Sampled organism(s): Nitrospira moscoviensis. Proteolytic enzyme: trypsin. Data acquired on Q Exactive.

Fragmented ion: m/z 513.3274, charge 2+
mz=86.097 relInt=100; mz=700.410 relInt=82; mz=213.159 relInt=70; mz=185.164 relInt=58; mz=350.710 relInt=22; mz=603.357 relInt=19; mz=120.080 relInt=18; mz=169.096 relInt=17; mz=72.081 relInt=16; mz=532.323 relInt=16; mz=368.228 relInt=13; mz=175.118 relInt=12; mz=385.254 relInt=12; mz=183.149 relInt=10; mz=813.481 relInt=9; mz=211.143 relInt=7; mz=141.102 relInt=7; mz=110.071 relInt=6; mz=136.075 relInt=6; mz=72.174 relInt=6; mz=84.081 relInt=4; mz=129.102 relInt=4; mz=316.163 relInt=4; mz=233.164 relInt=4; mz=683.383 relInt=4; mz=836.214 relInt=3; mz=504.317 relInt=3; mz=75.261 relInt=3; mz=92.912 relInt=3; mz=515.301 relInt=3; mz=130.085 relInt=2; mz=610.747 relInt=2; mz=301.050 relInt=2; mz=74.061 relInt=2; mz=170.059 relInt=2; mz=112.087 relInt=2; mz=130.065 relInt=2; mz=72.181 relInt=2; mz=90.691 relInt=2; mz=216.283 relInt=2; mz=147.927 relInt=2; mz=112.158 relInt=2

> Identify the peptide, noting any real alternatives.
LVIPAFPLR
Probability: 99%

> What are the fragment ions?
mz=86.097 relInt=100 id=immonium L/I; mz=700.410 relInt=82 id=y6; mz=213.159 relInt=70 id=b2; mz=185.164 relInt=58 id=a2; mz=350.710 relInt=22 id=y6 2+; mz=603.357 relInt=19 id=y5; mz=120.080 relInt=18 id=immonium F; mz=169.096 relInt=17 id=PA internal; mz=72.081 relInt=16 id=immonium V; mz=532.323 relInt=16 id=y4; mz=368.228 relInt=13 id=y3-NH3; mz=175.118 relInt=12 id=y1; mz=385.254 relInt=12 id=y3; mz=183.149 relInt=10 id=IP-CO internal; mz=813.481 relInt=9 id=unknown; mz=211.143 relInt=7 id=IP internal; mz=141.102 relInt=7 id=PA-CO internal; mz=110.071 relInt=6 id=unknown; mz=136.075 relInt=6 id=unknown; mz=72.174 relInt=6 id=unknown; mz=84.081 relInt=4 id=unknown; mz=129.102 relInt=4 id=unknown; mz=316.163 relInt=4 id=PAF internal; mz=233.164 relInt=4 id=unknown; mz=683.383 relInt=4 id=y6-NH3; mz=836.214 relInt=3 id=unknown; mz=504.317 relInt=3 id=precursor-H2O 2+; mz=75.261 relInt=3 id=unknown; mz=92.912 relInt=3 id=unknown; mz=515.301 relInt=3 id=unknown; mz=130.085 relInt=2 id=unknown; mz=610.747 relInt=2 id=unknown; mz=301.050 relInt=2 id=unknown; mz=74.061 relInt=2 id=unknown; mz=170.059 relInt=2 id=unknown; mz=112.087 relInt=2 id=immonium R-NH3; mz=130.065 relInt=2 id=unknown; mz=72.181 relInt=2 id=unknown; mz=90.691 relInt=2 id=unknown; mz=216.283 relInt=2 id=unknown; mz=147.927 relInt=2 id=unknown; mz=112.158 relInt=2 id=unknown

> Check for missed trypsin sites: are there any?
It has none.